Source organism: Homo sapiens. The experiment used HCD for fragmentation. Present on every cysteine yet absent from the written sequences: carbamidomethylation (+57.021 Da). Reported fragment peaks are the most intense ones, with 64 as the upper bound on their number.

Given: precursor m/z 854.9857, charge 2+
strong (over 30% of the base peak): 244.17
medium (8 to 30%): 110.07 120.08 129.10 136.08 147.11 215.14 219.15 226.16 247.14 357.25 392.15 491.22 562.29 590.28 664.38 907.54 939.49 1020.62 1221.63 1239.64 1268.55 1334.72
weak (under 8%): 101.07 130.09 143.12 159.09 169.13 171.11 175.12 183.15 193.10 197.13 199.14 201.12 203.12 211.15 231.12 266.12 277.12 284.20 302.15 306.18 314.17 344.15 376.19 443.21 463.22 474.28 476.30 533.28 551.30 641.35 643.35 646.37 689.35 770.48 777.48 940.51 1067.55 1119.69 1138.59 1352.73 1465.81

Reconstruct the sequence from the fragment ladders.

The precursor at m/z 854.9857 with charge 2+ has a neutral mass of 1707.957 Da.

Reading the y ions from the C-terminus, with water plus a proton (19.018) as the start:
y1 147.11: +128.09 = K
y2 244.17: +97.06 = P
y3 357.25: +113.08 = L/I
y? 770.48: +413.23 = a gap of unknown composition
y? 907.54: +137.06 = H
y? 1020.62: +113.08 = L/I
y? 1119.69: +99.07 = V
Last y ion to MH+: 589.27 = a gap of unknown composition

b-ion ladder, read starting at the N-terminus, from a single proton (1.007):
b2 247.14: +246.13 = a gap that may be F + V (this step gives no order)
b3 376.19: +129.05 = E
b4 491.22: +115.03 = D
b5 590.28: +99.06 = V
b6 689.35: +99.07 = V
b8 939.49: +250.14 = a gap that may be H + L/I (this step gives no order)
b9 1067.55: +128.06 = Q
b10 1138.59: +71.04 = A
b11 1239.64: +101.05 = T
b12 1352.73: +113.09 = L/I
b13 1465.81: +113.08 = L/I
Interval from the last b ion to the full peptide (MH+ less H2O): 225.14 = a gap that may be K + P (this step gives no order)

What the steps support is [246.13]EDVVLHQATLLPK; they leave the rest open. L stands for leucine or isoleucine, which have the same mass.

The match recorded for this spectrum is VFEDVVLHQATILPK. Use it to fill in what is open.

- VF: calculated 246.137, observed 246.13
Whole peptide: calculated 1707.956 Da, measured 1707.957.

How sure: 0.99
Labelled peaks:
y2 244.17
y1-H2O 129.10
a2 219.15
immonium F 120.08
y1 147.11
b2 247.14
b4 491.22
y2-H2O 226.16
y3 357.25
y8 907.54
b5 590.28
int TI 215.14
int FED 392.15
y9 1020.62
b12-H2O 1334.72
b11-H2O 1221.63
b11 1239.64
immonium H 110.07
a5 562.29
b8 939.49
b13 1465.81
y10 1119.69
b10 1138.59
b9 1067.55
b3 376.19
y1-NH3 130.09
y7 770.48
immonium Q 101.07
b12 1352.73
b6 689.35
int TI-H2O 197.13
int FE 277.12
int EDV 344.15
int EDVV 443.21
int LP 211.15
int LP-CO 183.15
int HQ 266.12
a4 463.22
int DVV 314.17
int VV 199.14